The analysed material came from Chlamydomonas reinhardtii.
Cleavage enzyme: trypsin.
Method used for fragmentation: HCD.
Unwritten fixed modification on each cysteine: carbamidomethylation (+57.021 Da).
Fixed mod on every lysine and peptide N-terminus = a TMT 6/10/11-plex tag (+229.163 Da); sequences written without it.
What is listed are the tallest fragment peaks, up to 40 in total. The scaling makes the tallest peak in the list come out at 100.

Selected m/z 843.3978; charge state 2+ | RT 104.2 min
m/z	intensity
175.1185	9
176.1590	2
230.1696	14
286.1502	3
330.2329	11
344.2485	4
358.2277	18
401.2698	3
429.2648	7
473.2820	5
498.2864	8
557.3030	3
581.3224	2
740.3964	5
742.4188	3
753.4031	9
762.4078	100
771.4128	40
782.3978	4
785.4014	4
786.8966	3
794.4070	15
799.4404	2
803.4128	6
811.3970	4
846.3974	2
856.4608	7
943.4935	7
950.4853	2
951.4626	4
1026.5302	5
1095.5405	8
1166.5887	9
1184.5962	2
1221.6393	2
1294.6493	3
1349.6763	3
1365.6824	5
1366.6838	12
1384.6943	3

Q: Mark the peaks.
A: 175.1185 (y1+) | 473.2820 (y4+) | 742.4188 (y7+) | 799.4404 (y8+) | 856.4608 (y9+) | 943.4935 (y10+) | 358.2277 (b1+) | 429.2648 (b2+) | 286.1502 (y2-NH3+) | 557.3030 (y5-NH3+) | 1026.5302 (y11-CH4SO+) | 498.2864 (b3-H3PO4+) | 846.3974 (b7-H3PO4+) | 330.2329 (a1+) | 401.2698 (a2+) | 794.4070 (parent-H3PO4++) | 811.3970 (parent-CH4SO++) | 230.1696 (tag ion)

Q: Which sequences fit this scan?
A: QAS[Phospho]M[Oxidation]SGGPATGLQR
Conf.: confident, 98%
Competing matches: -